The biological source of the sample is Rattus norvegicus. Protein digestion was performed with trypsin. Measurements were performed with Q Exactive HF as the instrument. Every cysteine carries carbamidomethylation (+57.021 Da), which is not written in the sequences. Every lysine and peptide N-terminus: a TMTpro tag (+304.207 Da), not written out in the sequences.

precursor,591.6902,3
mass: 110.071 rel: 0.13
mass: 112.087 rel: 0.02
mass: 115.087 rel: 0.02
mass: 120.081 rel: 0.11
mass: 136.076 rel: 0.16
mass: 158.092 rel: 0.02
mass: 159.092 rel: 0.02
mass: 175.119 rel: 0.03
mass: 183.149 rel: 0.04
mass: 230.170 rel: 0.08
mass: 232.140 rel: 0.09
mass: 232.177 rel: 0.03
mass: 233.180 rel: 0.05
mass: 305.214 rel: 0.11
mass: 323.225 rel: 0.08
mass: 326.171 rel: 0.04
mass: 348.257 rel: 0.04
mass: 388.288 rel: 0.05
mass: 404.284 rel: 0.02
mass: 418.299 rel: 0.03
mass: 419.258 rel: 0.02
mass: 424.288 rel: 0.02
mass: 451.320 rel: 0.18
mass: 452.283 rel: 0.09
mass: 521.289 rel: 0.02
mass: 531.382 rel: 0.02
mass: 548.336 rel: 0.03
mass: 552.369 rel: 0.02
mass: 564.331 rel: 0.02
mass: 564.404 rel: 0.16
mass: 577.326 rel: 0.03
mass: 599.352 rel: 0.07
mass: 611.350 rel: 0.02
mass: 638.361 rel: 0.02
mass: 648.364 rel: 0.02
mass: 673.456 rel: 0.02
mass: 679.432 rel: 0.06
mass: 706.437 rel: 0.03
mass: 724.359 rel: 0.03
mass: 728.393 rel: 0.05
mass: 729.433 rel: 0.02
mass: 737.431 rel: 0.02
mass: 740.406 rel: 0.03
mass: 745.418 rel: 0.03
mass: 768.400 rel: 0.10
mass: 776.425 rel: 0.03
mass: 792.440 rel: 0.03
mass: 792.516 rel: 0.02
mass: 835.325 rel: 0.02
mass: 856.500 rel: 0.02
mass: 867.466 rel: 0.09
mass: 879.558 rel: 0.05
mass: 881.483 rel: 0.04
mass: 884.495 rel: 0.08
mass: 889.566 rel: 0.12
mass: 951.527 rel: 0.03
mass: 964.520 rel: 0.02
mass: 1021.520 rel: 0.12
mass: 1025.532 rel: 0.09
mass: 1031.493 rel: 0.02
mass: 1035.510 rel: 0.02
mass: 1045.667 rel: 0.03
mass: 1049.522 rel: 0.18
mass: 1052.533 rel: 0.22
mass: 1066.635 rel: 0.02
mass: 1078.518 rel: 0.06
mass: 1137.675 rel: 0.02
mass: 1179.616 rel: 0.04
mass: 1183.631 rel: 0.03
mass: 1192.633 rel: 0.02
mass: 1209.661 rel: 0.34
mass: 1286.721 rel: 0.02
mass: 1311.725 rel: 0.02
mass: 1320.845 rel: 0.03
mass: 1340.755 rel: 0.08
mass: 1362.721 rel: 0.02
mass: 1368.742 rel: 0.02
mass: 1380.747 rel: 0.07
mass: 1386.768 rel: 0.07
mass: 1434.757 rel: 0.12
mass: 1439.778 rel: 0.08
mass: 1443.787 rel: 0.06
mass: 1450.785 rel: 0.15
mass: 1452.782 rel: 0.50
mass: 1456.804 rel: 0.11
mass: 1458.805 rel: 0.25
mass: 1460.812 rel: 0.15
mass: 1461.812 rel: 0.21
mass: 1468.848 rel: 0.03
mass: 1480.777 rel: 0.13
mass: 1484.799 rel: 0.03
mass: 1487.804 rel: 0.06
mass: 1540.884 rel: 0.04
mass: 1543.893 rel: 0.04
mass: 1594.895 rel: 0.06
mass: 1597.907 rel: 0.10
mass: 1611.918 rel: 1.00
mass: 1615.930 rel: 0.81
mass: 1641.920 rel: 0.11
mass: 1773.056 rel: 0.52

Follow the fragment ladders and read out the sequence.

For precursor m/z 591.6902 and charge 3+: neutral mass 1772.049 Da.

For the y series, read from the C-terminus and start from water plus a proton (19.018):
y1 451.320: +432.302 = K(+304.21)
y2 564.404: +113.084 = L/I
y3 679.432: +115.028 = D
y4 792.516: +113.084 = L/I
y5 889.566: +97.050 = P
y6 1045.667: +156.101 = R
Remainder from the last y ion to MH+: 727.39 = a stretch of undetermined residues

With a proton (1.007) as the starting point, the b ladder from the N-terminus reads:
b1 452.283: +451.276 = F with the terminal +304.21
b2 599.352: +147.069 = F
b3 728.393: +129.041 = E
b4 884.495: +156.102 = R
b? 1209.661: +325.166 = a stretch of undetermined residues
Whole peptide (MH+, less water) minus the last b ion: 545.38 = perhaps K(+304.21) + L/I (order unknown)

The matching sequence is FFERPLDLK, which has a calculated mass of 1772.048 Da. Caveat: nothing in these steps tells L from I.

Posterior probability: 99%
Labelled peaks: 112.087 R-NH3 immonium, 120.081 F immonium, 305.214 cleaved tag, 424.288 a1, 451.320 y1, 452.283 b1, 564.404 y2, 599.352 b2, 679.432 y3, 728.393 b3, 792.516 y4, 856.500 a4, 867.466 b4-NH3, 884.495 b4, 889.566 y5, 964.520 b5-NH3, 1045.667 y6, 1192.633 b7-NH3, 1209.661 b7, 1773.056 p